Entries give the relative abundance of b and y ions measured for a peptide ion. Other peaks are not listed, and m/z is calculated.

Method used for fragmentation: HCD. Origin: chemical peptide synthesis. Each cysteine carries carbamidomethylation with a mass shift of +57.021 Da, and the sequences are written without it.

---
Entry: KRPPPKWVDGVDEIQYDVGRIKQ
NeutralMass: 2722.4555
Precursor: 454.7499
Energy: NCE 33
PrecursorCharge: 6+
masses: [147.076, 240.158, 275.171, 285.203, 288.684, 301.193, 350.727, 352.732, 408.240, 420.912, 445.772, 459.254, 489.772, 495.306, 502.268, 544.357, 552.819, 553.801, 576.362, 581.330, 601.378, 610.343, 630.864, 674.865, 688.378, 700.446, 752.899, 815.473, 890.536, 978.537, 989.604, 1104.631]
heights: [547, 13, 135, 413, 23, 78, 373, 42, 302, 21, 119, 230, 711, 189, 33, 18, 195, 228, 42, 447, 570, 28, 392, 38, 1000, 299, 307, 354, 25, 69, 29, 18]
annotation: ["y1", "b4 2+", "y2", "b2", "b5 2+", "y5 2+", "y6 2+", "b6 2+", "y7 2+", "b11 3+", "b7 2+", "b12 3+", "y8 2+", "b8 2+", "b13 3+", "y4", "b9 2+", "y9 2+", "b5", "b10 2+", "y5", "y10 2+", "b11 2+", "y11 2+", "b12 2+", "y6", "b13 2+", "y7", "b7", "y8", "b8", "b9"]

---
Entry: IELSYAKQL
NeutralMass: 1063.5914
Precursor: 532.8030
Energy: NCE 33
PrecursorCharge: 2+
masses: [132.102, 243.134, 260.160, 311.682, 355.198, 356.218, 388.255, 411.740, 443.250, 459.293, 467.256, 606.313, 622.356, 677.350, 709.388, 805.445, 822.472, 933.504, 951.515]
heights: [43, 1000, 94, 10, 4, 50, 225, 8, 14, 135, 21, 11, 121, 11, 214, 65, 208, 54, 96]
annotation: ["y1", "b2", "y2", "y5 2+", "y6 2+", "b3", "y3", "y7 2+", "b4", "y4", "b8 2+", "b5", "y5", "b6", "y6", "b7", "y7", "b8", "y8"]

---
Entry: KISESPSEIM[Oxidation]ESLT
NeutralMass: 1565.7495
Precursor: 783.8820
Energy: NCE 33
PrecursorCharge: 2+
masses: [120.066, 233.150, 242.186, 329.218, 429.714, 458.261, 486.256, 545.293, 559.774, 642.346, 729.378, 858.420, 971.504, 1118.540, 1247.582, 1334.614]
heights: [305, 375, 187, 98, 72, 226, 169, 431, 153, 85, 146, 901, 1000, 205, 88, 79]
annotation: ["y1", "y2", "b2", "b3", "b8 2+", "b4", "b9 2+", "b5", "b10 2+", "b6", "b7", "b8", "b9", "b10", "b11", "b12"]

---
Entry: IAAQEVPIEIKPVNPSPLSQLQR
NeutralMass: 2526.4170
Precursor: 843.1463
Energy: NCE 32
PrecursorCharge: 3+
masses: [175.119, 185.128, 256.166, 303.178, 384.224, 416.262, 421.248, 464.764, 513.267, 544.320, 570.312, 612.335, 631.352, 668.373, 732.420, 744.436, 788.962, 841.489, 853.483, 910.025, 928.521, 958.552, 1008.086, 1025.574, 1064.599, 1072.607, 1136.637, 1139.617, 1172.155, 1238.685, 1335.738, 1463.833, 1576.917]
heights: [60, 336, 107, 31, 100, 23, 85, 13, 221, 21, 14, 93, 68, 96, 226, 21, 97, 287, 79, 28, 45, 913, 147, 372, 27, 85, 17, 155, 34, 48, 1000, 117, 23]
annotation: ["y1", "b2", "b3", "y2", "b4", "y3", "y7 2+", "y8 2+", "b5", "y4", "y10 2+", "b6", "y5", "y12 2+", "y13 2+", "y6", "y14 2+", "y7", "y15 2+", "y16 2+", "y8", "y17 2+", "y18 2+", "y9", "b10", "y19 2+", "y20 2+", "y10", "y21 2+", "y11", "y12", "y13", "y14"]